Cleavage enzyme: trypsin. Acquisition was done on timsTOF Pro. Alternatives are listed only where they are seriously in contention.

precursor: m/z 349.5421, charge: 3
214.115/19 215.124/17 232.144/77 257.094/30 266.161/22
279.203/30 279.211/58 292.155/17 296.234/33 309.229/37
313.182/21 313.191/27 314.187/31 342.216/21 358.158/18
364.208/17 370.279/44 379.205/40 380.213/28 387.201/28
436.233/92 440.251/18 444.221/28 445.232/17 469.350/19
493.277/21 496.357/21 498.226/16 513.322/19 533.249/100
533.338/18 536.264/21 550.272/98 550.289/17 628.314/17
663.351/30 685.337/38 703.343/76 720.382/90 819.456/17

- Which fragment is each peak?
  232.144 y(2) +GR
379.205 y(3) +F
436.233 y(4) +G
550.272 y(5) +N
663.351 y(6) +I
720.382 y(7) +G
819.456 y(8) +V
533.249 y(5)-NH3
703.343 y(7)-NH3
309.229 b(3)-H2O

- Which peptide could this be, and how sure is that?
  VKVGINGFGR (confidence 99%)

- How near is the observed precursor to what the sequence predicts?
  Taking 349.5417 as the calculated m/z, the error equals +1.2 ppm.

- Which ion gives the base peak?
  It is y(5)-NH3 at m/z 533.249: the last 5 residues (NGFGR), charge 1+ after loss of ammonia.